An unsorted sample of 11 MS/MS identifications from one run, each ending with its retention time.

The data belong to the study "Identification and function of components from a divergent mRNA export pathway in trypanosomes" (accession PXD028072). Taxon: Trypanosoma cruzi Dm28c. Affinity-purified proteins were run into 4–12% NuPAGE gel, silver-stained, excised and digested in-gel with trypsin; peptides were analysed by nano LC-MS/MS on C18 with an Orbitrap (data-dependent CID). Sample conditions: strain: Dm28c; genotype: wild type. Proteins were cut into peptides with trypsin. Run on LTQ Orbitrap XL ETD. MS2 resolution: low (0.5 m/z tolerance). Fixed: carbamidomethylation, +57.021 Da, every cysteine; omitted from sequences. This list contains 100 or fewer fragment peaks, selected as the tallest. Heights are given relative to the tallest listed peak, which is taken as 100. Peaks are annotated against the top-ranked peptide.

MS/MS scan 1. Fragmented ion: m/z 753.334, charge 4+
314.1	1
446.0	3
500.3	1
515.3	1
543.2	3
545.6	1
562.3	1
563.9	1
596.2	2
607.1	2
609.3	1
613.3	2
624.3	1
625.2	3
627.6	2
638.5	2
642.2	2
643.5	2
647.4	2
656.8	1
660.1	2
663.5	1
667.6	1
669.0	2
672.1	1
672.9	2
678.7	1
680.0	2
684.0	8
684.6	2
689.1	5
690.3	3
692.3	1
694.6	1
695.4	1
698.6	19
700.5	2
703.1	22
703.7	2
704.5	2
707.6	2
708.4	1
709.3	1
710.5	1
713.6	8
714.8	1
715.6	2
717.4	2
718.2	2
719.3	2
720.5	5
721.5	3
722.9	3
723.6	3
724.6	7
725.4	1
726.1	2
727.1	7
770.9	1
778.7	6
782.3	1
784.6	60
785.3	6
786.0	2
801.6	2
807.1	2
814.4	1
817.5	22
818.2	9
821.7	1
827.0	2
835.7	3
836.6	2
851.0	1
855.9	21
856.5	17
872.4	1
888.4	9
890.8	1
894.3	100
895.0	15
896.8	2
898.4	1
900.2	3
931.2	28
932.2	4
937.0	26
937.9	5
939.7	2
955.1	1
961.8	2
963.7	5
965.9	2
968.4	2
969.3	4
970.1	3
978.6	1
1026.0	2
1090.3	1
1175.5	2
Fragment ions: 900.2 -> y16++; 968.4 -> y17++ +H; 684.0 -> y18+++ +N; 784.6 -> y21+++ +TAE; 817.5 -> y22+++ +V; 937.0 -> y25+++ +QDD; 660.1 -> b6; 713.6 -> b19+++; 543.2 -> b5-H2O; 642.2 -> b6-H2O; 855.9 -> y23+++ or b23+++; 894.3 -> y24+++ or b24+++
Ranking:
1. DSQDDVTAENHEGETERQPPEAEDALK [very high]
tR = 35.8 min

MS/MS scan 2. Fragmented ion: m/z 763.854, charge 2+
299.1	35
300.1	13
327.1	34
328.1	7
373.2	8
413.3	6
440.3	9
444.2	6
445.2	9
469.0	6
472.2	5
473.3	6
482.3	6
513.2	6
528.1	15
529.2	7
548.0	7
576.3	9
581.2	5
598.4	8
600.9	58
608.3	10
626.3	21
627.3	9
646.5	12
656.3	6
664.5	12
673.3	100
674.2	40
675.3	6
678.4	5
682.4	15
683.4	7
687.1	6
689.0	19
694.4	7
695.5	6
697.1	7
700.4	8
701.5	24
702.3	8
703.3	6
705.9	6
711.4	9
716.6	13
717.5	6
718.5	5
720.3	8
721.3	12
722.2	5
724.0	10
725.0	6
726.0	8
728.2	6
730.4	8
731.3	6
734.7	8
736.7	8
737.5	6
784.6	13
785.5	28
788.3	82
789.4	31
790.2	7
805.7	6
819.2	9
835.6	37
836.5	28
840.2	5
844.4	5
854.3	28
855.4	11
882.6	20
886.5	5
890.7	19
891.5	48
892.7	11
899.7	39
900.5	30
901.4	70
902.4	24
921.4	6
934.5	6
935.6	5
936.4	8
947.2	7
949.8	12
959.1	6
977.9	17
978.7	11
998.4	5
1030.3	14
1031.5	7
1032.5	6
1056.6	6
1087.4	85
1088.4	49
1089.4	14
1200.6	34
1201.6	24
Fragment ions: 576.3 -> y5; 673.3 -> y6 +P; 788.3 -> y7 +D; 901.4 -> y8 +L; 1030.3 -> y9 +E; 1087.4 -> y10 +G; 1200.6 -> y11 +I; 600.9 -> y11++; 682.4 -> y12++ +Y; 327.1 -> b2 +YY; 440.3 -> b3 +I; 626.3 -> b5 +GE; 854.3 -> b7 +LD; 444.2 -> y4-H2O; 445.2 -> y4-NH3; 656.3 -> y6-NH3; 608.3 -> b5-H2O; 721.3 -> b6-H2O; 299.1 -> a2; 627.3 -> b5 M+1; 674.2 -> y6 M+1; 722.2 -> b6-H2O M+1; 789.4 -> y7 M+1; 855.4 -> b7 M+1; 902.4 -> y8 M+1; 1031.5 -> y9 M+1; 1088.4 -> y10 M+1; 1201.6 -> y11 M+1
Ranking:
1. YYIGELDPNDAEK [very high]
tR = 49.1 min

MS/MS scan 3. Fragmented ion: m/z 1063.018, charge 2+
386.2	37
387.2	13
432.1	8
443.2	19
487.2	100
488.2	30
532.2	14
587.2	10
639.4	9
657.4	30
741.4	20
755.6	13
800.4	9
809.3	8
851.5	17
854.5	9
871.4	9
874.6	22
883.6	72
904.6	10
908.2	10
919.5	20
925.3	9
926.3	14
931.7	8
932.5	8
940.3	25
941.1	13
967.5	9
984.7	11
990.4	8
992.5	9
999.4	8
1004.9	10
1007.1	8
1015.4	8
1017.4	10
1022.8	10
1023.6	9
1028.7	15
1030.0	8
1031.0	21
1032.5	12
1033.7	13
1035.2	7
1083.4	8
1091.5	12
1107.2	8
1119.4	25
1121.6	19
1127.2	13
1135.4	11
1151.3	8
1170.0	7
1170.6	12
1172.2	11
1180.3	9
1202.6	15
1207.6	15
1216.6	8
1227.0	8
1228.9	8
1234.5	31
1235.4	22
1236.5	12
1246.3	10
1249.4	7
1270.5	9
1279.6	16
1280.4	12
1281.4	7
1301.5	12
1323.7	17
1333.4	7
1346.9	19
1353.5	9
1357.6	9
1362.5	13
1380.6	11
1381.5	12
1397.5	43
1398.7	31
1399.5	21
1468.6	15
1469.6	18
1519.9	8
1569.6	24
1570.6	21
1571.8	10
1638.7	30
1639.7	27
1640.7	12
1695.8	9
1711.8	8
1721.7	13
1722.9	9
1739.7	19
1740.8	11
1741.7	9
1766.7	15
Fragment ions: 386.2 -> y3 +PNR; 487.2 -> y4 +T; 919.5 -> y8; 990.4 -> y9 +A; 1119.4 -> y10 +E; 1234.5 -> y11 +D; 1397.5 -> y12 +Y; 1569.6 -> y14 +TA; 883.6 -> y16++ +PV; 1135.4 -> b10; 1353.5 -> b12 +AM(ox); 1638.7 -> b15 +DAV; 1739.7 -> b16 +T; 1216.6 -> y11-H2O; 1721.7 -> b16-H2O; 1711.8 -> a16; 639.4 -> b6-H2O or y6-H2O; 657.4 -> b6 or y6; 1468.6 -> b13 or y13; 387.2 -> y3 M+1; 488.2 -> y4 M+1; 1235.4 -> y11 M+1; 1398.7 -> y12 M+1; 1570.6 -> y14 M+1; 1639.7 -> b15 M+1; 1722.9 -> b16-H2O M+1; 1740.8 -> b16 M+1
Ranking:
1. FVLPVTAYDEAM(ox)DAVTPNR [very high]
tR = 62.4 min

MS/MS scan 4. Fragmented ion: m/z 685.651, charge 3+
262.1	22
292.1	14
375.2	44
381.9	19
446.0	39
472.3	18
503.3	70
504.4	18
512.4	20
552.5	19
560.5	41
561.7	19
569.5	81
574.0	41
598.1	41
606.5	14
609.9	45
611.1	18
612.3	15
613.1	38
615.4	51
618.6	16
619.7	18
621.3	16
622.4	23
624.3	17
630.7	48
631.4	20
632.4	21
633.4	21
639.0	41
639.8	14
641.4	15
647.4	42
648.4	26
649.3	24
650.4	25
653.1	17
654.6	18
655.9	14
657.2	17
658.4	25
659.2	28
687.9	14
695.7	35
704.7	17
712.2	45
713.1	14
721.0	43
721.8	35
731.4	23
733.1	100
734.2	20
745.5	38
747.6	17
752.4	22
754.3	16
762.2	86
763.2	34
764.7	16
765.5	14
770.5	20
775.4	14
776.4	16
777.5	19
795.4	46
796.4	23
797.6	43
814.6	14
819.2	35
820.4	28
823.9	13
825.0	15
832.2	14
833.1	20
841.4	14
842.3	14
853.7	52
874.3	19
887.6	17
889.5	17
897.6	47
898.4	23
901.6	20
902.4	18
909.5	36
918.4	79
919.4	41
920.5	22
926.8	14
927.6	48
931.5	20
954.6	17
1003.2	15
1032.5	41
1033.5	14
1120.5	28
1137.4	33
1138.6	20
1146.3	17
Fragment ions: 262.1 -> y2 +SR; 375.2 -> y3 +I; 503.3 -> y4 +Q; 795.4 -> y6 +EY; 909.5 -> y7 +N; 512.4 -> y8++ +N; 1137.4 -> y9 +N; 569.5 -> y9++; 647.4 -> y11++ +GV; 721.0 -> y12++ +M(ox); 770.5 -> y13++ +V; 615.4 -> b6; 918.4 -> b9 +M(ox)GV; 1032.5 -> b10 +N; 574.0 -> b11++ +N; 630.7 -> b12++ +N; 695.7 -> b13++ +E; 897.6 -> b16++ +YQI; 504.4 -> y4 M+1; 796.4 -> y6 M+1; 919.4 -> b9 M+1; 1033.5 -> b10 M+1; 1138.6 -> y9 M+1
Ranking:
1. LAGCNVM(ox)GVNNNEYQISR [very high]
tR = 41.0 min

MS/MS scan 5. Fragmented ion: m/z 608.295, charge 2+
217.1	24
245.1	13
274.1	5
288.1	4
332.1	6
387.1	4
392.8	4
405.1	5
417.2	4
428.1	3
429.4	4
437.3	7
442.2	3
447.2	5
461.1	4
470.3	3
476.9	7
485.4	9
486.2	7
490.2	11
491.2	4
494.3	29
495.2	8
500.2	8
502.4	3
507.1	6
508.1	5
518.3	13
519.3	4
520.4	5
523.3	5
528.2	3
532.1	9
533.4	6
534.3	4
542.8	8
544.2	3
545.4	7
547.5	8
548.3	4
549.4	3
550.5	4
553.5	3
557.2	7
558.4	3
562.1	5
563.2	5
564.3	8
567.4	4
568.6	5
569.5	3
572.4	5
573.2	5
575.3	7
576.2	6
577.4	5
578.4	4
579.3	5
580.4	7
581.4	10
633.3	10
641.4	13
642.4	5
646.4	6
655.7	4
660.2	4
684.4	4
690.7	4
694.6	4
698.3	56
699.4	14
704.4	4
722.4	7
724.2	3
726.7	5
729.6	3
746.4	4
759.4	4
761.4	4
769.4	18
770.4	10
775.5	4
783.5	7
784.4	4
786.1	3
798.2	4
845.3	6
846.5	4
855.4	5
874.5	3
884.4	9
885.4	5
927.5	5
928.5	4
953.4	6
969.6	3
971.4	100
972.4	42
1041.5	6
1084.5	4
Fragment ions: 274.1 -> y2 +VR; 437.3 -> y3 +Y; 494.3 -> y4 +G; 641.4 -> y5 +F; 698.3 -> y6 +G; 769.4 -> y7 +A; 884.4 -> y8 +D; 971.4 -> y9 +S; 1084.5 -> y10 +I; 542.8 -> y10++; 245.1 -> b2 +MI; 332.1 -> b3 +S; 447.2 -> b4 +D; 518.3 -> b5 +A; 575.3 -> b6 +G; 722.4 -> b7 +F; 1041.5 -> b10 +GYV; 953.4 -> y9-H2O; 500.2 -> b5-H2O; 557.2 -> b6-H2O; 217.1 -> a2; 490.2 -> a5; 495.2 -> y4 M+1; 519.3 -> b5 M+1; 642.4 -> y5 M+1; 699.4 -> y6 M+1; 770.4 -> y7 M+1; 885.4 -> y8 M+1; 972.4 -> y9 M+1
Ranking:
1. MISDAGFGYVR [very high]
tR = 48.7 min

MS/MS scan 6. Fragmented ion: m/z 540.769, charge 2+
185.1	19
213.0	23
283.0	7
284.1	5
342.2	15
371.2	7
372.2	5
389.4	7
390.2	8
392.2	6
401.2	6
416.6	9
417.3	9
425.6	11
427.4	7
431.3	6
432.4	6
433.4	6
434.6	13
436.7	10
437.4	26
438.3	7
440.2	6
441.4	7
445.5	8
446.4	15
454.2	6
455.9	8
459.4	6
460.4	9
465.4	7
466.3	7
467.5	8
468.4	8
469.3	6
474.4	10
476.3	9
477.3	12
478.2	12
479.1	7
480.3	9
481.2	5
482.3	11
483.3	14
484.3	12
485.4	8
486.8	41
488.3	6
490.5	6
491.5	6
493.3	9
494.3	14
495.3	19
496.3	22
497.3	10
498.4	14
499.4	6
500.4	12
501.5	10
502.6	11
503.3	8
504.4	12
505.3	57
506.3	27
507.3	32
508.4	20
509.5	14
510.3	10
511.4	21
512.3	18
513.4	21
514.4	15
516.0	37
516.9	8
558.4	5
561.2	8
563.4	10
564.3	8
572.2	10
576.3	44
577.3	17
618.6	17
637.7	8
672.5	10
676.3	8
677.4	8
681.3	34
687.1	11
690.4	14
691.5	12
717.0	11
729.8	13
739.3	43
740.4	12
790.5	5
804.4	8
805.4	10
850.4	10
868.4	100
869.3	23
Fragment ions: 390.2 -> y3 +NTR; 576.3 -> y5 +AD; 739.3 -> y6 +Y; 868.4 -> y7 +E; 342.2 -> b3 +IVE; 805.4 -> b7; 850.4 -> y7-H2O; 185.1 -> a2; 505.3 -> y4 or b4; 577.3 -> y5 M+1; 740.4 -> y6 M+1; 869.3 -> y7 M+1
Ranking:
1. IVEYADNTR [very high]
tR = 30.4 min

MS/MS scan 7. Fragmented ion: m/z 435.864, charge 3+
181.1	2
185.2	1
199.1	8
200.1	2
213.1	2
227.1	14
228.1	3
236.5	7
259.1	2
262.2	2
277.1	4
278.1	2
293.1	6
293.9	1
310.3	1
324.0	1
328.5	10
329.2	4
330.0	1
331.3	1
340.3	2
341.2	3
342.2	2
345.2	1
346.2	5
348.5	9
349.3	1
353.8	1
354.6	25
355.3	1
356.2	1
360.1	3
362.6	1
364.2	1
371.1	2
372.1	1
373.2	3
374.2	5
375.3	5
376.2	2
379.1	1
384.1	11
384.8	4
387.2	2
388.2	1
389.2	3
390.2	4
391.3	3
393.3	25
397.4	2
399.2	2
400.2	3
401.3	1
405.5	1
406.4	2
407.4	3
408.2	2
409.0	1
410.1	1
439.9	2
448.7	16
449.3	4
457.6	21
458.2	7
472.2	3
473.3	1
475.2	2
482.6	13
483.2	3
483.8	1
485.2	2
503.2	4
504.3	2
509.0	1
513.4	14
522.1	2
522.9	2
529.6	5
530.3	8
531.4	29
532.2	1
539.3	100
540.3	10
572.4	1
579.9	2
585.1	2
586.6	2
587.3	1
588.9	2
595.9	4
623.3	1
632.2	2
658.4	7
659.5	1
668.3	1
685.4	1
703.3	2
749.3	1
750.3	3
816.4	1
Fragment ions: 472.2 -> y4; 293.1 -> y5++ +I; 328.5 -> y6++ +A; 393.3 -> y7++ +E; 457.6 -> y8++ +E; 531.4 -> y9++ +F; 354.6 -> y9+++; 588.9 -> y10++ +D; 384.1 -> y7-H2O++; 448.7 -> y8-H2O++; 227.1 -> b2-H2O; 503.2 -> b4-H2O; 504.3 -> b4-H2O M+1
Ranking:
1. EDFEEAIGHMK [very high]
tR = 45.4 min

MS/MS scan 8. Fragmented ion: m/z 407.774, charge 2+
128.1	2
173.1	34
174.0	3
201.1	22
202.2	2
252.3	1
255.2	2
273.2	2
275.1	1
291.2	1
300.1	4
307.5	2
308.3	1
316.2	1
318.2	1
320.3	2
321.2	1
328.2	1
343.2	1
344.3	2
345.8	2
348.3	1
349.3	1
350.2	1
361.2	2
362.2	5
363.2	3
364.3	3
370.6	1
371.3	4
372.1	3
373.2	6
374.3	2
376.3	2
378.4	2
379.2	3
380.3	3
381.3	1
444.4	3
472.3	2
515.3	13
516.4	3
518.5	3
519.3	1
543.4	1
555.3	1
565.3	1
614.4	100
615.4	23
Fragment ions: 373.2 -> y3 +LLK; 444.4 -> y4 +A; 515.3 -> y5 +A; 614.4 -> y6 +V; 201.1 -> b2 +SI; 300.1 -> b3 +V; 371.3 -> b4 +A; 173.1 -> a2; 374.3 -> y3 M+1; 516.4 -> y5 M+1; 615.4 -> y6 M+1
Ranking:
1. SIVAALLK [very high]
tR = 52.4 min

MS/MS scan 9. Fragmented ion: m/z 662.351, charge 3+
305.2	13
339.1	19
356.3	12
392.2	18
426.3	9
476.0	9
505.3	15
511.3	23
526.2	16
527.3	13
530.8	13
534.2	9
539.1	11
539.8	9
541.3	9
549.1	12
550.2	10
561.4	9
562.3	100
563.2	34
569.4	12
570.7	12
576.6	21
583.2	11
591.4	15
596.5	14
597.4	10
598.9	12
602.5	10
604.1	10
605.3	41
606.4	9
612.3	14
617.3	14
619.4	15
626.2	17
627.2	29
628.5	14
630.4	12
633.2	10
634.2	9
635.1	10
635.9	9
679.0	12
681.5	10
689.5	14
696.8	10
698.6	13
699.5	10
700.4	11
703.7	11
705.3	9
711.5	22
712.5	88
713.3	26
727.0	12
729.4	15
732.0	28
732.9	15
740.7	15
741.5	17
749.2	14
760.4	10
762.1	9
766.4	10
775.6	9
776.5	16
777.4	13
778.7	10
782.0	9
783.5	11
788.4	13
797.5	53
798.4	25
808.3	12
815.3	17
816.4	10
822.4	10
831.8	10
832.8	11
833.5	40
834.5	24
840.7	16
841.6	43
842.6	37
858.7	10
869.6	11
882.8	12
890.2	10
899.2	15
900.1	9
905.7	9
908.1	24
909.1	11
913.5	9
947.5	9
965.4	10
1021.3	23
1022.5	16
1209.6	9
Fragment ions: 305.2 -> y3 +TGK; 392.2 -> y4 +S; 505.3 -> y5 +L; 562.3 -> y6 +G; 776.5 -> y8 +LT; 833.5 -> y9 +G; 908.1 -> y18++; 766.4 -> b7; 511.3 -> b10++ +IAA; 1209.6 -> b12 +MG; 605.3 -> b12++; 712.5 -> b14++ +LT; 797.5 -> b16++ +GL; 563.2 -> y6 M+1; 834.5 -> y9 M+1
Ranking:
1. AVSEEHLIAAMGLTGLSTGK [very high]
tR = 57.6 min

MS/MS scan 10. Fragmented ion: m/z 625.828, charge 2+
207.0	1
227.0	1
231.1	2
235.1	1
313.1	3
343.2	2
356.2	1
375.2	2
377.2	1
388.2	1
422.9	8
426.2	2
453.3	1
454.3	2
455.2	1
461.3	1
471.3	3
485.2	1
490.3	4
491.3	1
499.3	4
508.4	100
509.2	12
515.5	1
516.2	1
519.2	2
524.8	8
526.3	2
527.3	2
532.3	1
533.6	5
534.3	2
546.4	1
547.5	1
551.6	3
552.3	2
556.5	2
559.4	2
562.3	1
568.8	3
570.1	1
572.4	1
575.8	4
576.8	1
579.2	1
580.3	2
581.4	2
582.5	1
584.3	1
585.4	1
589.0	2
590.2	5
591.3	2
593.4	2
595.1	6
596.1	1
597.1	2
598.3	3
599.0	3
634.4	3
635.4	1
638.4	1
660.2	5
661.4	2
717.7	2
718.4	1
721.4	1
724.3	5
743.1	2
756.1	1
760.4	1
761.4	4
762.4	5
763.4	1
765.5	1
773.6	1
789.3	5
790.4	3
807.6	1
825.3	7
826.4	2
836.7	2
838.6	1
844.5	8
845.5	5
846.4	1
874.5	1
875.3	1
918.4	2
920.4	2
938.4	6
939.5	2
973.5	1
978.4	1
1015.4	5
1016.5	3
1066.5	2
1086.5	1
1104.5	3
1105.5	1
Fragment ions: 508.4 -> y4; 724.3 -> y6 +ES; 825.3 -> y7 +T; 938.4 -> y8 +L; 1066.5 -> y9 +Q; 590.2 -> y10++ +I; 313.1 -> b3 +AIQ; 527.3 -> b5 +LT; 1104.5 -> b10; 490.3 -> y4-H2O; 499.3 -> a5; 491.3 -> y4-H2O M+1; 826.4 -> y7 M+1; 939.5 -> y8 M+1; 1105.5 -> b10 M+1
Ranking:
1. AIQLTESMMVK [very high]
tR = 49.3 min

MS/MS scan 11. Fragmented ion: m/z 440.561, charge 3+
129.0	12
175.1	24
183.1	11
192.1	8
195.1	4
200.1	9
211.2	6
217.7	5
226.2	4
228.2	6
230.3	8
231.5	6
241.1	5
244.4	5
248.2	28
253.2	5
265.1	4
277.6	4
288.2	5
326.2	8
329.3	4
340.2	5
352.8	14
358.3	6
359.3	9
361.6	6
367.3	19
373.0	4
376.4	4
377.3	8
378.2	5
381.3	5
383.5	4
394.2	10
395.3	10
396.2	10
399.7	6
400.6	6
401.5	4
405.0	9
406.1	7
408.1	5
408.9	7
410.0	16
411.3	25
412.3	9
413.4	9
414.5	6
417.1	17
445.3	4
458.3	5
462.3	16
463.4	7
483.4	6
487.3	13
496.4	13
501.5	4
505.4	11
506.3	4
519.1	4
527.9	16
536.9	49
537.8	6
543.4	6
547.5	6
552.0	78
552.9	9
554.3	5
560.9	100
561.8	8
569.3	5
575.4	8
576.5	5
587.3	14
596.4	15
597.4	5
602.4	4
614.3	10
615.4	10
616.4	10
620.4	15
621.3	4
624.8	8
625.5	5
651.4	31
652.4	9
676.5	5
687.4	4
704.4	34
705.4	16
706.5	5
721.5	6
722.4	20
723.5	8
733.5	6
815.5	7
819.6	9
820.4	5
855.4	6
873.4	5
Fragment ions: 248.2 -> y2 +TK; 377.3 -> y3 +E; 505.4 -> y4 +K; 620.4 -> y5 +D; 733.5 -> y6 +L; 367.3 -> y6++; 496.4 -> y8++ +EE; 560.9 -> y9++ +E; 417.1 -> y10+++ +K; 200.1 -> b2 +AK; 329.3 -> b3 +E; 458.3 -> b4 +E; 815.5 -> b7 +ELD; 536.9 -> b9++ +KE; 552.0 -> y9-H2O++; 183.1 -> b2-NH3; 527.9 -> b9-H2O++; 487.3 -> y4-H2O or y8-H2O++; 587.3 -> b5 or b10++; 506.3 -> y4 M+1; 621.3 -> y5 M+1
Ranking:
1. AKEEELDKETK [very high]
tR = 20.1 min